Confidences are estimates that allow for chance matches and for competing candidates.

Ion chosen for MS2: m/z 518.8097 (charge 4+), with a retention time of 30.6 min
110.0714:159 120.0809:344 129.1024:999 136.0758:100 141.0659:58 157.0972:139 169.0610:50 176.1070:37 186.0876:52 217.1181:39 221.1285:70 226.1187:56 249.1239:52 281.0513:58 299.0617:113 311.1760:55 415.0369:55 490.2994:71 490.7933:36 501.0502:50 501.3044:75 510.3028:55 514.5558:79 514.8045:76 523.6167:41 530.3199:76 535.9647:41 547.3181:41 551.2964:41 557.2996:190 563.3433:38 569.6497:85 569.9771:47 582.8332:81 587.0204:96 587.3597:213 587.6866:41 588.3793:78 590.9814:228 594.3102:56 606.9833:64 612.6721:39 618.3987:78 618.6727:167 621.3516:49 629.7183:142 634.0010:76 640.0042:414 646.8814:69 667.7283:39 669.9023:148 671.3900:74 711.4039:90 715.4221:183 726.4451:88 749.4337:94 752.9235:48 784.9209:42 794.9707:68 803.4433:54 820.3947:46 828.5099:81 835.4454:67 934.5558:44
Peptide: ANKAVHLYKLGKMKTRTL
Confidence: 99%
Modified residues: none; Elemental formula: C93H162N28O23S; Precursor mass error: +0.4 ppm; Bond coverage: 12 of 17; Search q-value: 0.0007; Source protein: EKC/KEOPS complex subunit TPRKB (TPRKB, Q9Y3C4); Location: 58-75; Species: Homo sapiens; Measured neutral mass: 2071.210 Da; Order not shown by the fragments: K9-L10, G11-K12, T15-L18
Ion assignments:
110.0714 159 Imm-H
120.0809 344 ?
129.1024 999 ?
136.0758 100 Imm-Y
141.0659 58 ?
157.0972 139 ?
169.0610 50 b2-NH3
176.1070 37 ?
186.0876 52 b2
217.1181 39 ?
221.1285 70 ?
226.1187 56 ?
249.1239 52 ?
281.0513 58 ?
299.0617 113 ?
311.1760 55 b6^2
415.0369 55 ?
490.2994 71 y4
490.7933 36 ?
501.0502 50 y17^4
501.3044 75 y17^4+i
510.3028 55 ?
514.5558 79 precursor-NH3^4
514.8045 76 precursor-NH3^4+i
523.6167 41 ?
530.3199 76 y13^3
535.9647 41 ?
547.3181 41 ?
551.2964 41 ?
557.2996 190 ?
563.3433 38 y14^3
569.6497 85 ?
569.9771 47 ?
582.8332 81 ?
587.0204 96 y15^3
587.3597 213 ?
587.6866 41 ?
588.3793 78 y10^2
590.9814 228 ?
594.3102 56 ?
606.9833 64 ?
612.6721 39 ?
618.3987 78 y5
618.6727 167 ?
621.3516 49 b6
629.7183 142 y16^3
634.0010 76 ?
640.0042 414 ?
646.8814 69 ?
667.7283 39 y17^3
669.9023 148 y11^2
671.3900 74 ?
711.4039 90 ?
715.4221 183 ?
726.4451 88 y12^2
749.4337 94 y6
752.9235 48 ?
784.9209 42 ?
794.9707 68 y13^2
803.4433 54 ?
820.3947 46 ?
828.5099 81 ?
835.4454 67 ?
934.5558 44 y8

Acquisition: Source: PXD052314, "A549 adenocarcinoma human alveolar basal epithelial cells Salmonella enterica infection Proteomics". Organisms in this study: Escherichia coli and Homo sapiens. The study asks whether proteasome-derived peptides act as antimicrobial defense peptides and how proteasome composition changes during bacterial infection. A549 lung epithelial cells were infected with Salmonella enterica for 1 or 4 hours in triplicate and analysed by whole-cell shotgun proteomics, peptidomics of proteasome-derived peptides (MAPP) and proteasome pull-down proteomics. Recorded for this sample: strain: A549; material: cells. A protease was not used on the sample before the peptides were measured. Fragmentation was carried out by HCD, with Orbitrap Exploris 480 as the instrument.